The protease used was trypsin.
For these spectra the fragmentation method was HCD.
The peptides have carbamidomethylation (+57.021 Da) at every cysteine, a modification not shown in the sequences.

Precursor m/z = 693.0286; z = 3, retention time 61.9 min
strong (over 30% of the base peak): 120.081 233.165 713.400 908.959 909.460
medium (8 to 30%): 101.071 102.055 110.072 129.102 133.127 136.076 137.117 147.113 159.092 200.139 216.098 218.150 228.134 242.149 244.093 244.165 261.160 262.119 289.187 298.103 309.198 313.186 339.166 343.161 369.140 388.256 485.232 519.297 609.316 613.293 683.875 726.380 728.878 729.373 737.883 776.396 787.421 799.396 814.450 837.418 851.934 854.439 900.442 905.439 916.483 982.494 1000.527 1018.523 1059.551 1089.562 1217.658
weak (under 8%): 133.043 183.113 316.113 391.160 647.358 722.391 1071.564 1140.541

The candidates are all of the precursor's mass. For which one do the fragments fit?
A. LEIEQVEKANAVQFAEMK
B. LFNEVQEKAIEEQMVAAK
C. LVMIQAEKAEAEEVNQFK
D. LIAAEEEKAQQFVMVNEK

B

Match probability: 0.99
Labelled peaks: a2 at 233.165, immonium F at 120.081, y16^2+i at 909.460, y16^2 at 908.959, b2 at 261.160, y3 at 289.187, y8 at 905.439, int NE at 244.093, y1-H2O at 129.102, y14^2 at 787.421, y17^2 at 982.494, immonium Q at 101.071, y10 at 1089.562, y7 at 776.396, y9 at 1018.523, immonium E at 102.055, y2 at 218.150, y13-NH3^2 at 729.373, y1 at 147.113, int NEV at 343.161, y2-H2O at 200.139, int NE-CO at 216.098, int FN at 262.119, y13-H2O^2 at 728.878, y4 at 388.256, int VAA at 242.149, int VQ at 228.134, y5 at 519.297, y15^2 at 851.934, b9 at 1059.551, y11 at 1217.658, y13^2 at 737.883, y16-NH3^2 at 900.442, y6 at 647.358, int FNE at 391.160